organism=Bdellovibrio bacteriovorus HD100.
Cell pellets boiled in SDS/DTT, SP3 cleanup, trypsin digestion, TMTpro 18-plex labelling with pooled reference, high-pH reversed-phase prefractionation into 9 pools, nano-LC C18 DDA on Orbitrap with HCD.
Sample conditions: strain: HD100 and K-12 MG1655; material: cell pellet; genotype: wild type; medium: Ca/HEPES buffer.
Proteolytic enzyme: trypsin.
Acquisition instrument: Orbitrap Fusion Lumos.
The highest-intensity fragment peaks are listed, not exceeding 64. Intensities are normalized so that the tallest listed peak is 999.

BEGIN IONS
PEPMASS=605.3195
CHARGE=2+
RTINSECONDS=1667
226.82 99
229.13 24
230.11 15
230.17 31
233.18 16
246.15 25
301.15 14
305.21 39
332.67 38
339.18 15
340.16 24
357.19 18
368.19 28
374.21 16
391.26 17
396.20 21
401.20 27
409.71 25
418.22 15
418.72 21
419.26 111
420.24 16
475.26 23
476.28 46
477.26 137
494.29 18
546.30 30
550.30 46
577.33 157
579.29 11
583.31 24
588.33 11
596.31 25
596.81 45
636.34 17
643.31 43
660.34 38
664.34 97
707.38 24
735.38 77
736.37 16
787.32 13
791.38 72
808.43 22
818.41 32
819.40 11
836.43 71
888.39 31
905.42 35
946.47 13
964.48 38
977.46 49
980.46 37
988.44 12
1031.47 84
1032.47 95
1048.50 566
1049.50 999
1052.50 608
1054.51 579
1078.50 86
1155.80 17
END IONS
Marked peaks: 246.15 -> y2; 374.21 -> y3; 475.26 -> y4; 546.30 -> y5; 660.34 -> y6; 791.38 -> y7; 419.26 -> b1; 550.30 -> b2; 664.34 -> b3; 735.38 -> b4; 836.43 -> b5; 964.48 -> b6; 229.13 -> y2-NH3; 357.19 -> y3-NH3; 643.31 -> y6-NH3; 818.41 -> b5-H2O; 819.40 -> b5-NH3; 946.47 -> b6-H2O; 391.26 -> a1; 636.34 -> a3; 707.38 -> a4; 808.43 -> a5; 596.31 -> p-H2O++; 596.81 -> p-NH3++; 305.21 -> cleaved tag
Proposed peptides:
1) [+304.2071]-NMNATQAR (confident, 99%)
Modified residues: a TMTpro tag on the N-terminus | Bonds covered: 6 of 7 | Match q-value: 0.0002 | Protein match: D-amino acid dehydrogenase (dadA, Q6MQY0) | Residues: 99-106